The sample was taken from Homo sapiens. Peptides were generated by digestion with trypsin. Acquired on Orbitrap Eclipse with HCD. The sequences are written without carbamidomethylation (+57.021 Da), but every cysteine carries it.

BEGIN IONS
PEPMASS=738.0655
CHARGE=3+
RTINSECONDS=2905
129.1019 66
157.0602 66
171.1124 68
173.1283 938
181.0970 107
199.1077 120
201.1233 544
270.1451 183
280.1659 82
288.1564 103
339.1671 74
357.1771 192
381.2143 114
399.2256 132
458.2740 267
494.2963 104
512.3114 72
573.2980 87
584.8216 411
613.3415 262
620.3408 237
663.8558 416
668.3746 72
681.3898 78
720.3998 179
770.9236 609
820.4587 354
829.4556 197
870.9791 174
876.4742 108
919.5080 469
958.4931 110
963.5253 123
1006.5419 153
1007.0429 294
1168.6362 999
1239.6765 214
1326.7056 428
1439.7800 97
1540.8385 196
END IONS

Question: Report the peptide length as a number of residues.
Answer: 22 amino acid residues.

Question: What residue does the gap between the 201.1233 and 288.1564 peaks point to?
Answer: A difference of 87.0331 is observed; it matches serine (S), residue mass 87.0320.

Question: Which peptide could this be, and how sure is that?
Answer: SLSSPTVTLSAPLEGAKDSPVR
ID confidence: confident
Other possibilities: none

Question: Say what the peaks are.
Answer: 171.1124 (internal PT-CO), 173.1283 (a2), 181.0970 (internal PT-H2O), 199.1077 (internal PT), 201.1233 (b2), 270.1451 (b3-H2O), 288.1564 (b3), 357.1771 (b4-H2O), 399.2256 (internal PTVT), 458.2740 (y4), 512.3114 (internal PTVTL), 584.8216 (y11^2), 620.3408 (y12^2), 663.8558 (y13^2), 720.3998 (y14^2), 770.9236 (y15^2), 820.4587 (b17^2), 829.4556 (y8), 870.9791 (y17^2), 919.5080 (y18^2), 958.4931 (y9), 1006.5419 (y20^2), 1007.0429 (y20^2 isotope), 1168.6362 (y11), 1239.6765 (y12), 1326.7056 (y13), 1439.7800 (y14), 1540.8385 (y15)

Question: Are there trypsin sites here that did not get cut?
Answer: 1 altogether: after K17.

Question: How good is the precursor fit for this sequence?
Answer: Expected m/z 738.0655; deviation 0.0 ppm.

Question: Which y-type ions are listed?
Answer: y4, y8, y9, y11, y12, y13, y14, y15, y17, y18 and y20.